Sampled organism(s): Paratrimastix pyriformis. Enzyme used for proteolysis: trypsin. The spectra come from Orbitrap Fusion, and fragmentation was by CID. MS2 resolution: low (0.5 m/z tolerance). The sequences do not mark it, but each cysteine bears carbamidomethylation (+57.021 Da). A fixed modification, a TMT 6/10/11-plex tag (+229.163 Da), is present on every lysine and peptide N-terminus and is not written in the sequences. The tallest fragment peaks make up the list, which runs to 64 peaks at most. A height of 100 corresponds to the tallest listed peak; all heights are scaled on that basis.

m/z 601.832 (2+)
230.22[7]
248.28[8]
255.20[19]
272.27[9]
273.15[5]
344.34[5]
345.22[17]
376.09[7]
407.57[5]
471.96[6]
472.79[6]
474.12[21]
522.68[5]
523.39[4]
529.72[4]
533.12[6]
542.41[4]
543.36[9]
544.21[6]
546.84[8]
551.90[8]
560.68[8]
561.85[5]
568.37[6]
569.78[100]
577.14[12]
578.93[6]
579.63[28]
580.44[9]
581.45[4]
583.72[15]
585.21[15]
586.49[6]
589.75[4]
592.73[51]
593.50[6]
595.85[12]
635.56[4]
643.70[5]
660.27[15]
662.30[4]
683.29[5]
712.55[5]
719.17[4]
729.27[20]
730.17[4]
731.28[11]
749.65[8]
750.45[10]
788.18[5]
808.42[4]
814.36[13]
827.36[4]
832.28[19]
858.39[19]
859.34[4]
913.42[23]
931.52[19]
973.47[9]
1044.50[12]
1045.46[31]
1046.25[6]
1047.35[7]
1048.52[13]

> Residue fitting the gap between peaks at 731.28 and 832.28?
Observed difference: 101.00. Matching residue: threonine (T). Residue mass: 101.05.

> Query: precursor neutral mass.
1201.649 Da, i.e. (m/z − 1.00728) × 2.

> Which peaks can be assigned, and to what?
272.27 -> y2 or y5 2+, 345.22 -> b1, 474.12 -> b2, 533.12 -> a3, 543.36 -> y5, 592.73 -> precursor-H2O 2+, 660.27 -> b4, 729.27 -> y7, 730.17 -> y7 M+1, 731.28 -> b5, 814.36 -> b6-H2O, 832.28 -> b6, 858.39 -> y8, 859.34 -> y8 M+1, 913.42 -> b7-H2O, 931.52 -> b7

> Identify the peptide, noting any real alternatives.
DESVATVPR (confidence 99%)

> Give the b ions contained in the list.
b1, b2, b4, b5, b6 and b7.

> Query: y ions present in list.
y5, y7 and y8.